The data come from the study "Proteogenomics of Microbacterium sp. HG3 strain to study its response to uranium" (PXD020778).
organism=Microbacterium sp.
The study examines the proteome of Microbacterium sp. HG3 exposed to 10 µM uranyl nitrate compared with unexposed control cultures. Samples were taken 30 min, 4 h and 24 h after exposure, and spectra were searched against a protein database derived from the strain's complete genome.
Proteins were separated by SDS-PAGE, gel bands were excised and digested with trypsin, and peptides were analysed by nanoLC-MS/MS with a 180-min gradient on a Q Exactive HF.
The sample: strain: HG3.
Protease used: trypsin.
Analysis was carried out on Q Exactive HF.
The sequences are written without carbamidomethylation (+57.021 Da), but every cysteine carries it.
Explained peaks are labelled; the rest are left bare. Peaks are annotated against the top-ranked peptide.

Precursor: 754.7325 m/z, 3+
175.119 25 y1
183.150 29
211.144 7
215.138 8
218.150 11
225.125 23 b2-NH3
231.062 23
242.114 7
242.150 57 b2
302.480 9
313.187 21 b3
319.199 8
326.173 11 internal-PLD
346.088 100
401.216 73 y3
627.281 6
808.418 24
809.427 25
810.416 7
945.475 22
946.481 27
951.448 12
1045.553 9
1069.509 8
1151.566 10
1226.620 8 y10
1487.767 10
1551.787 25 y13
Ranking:
#1 IQATSPIPLDVHLM(+15.99)ITDPER - 0.90
Modified residues: oxidation on M14; Chemical formula: C99H164N26O32S; Calculated mass: 2261.1726 Da; Source protein: Ribulose-phosphate 3-epimerase (rpe, A0AAD3X522); Protein positions: 57-76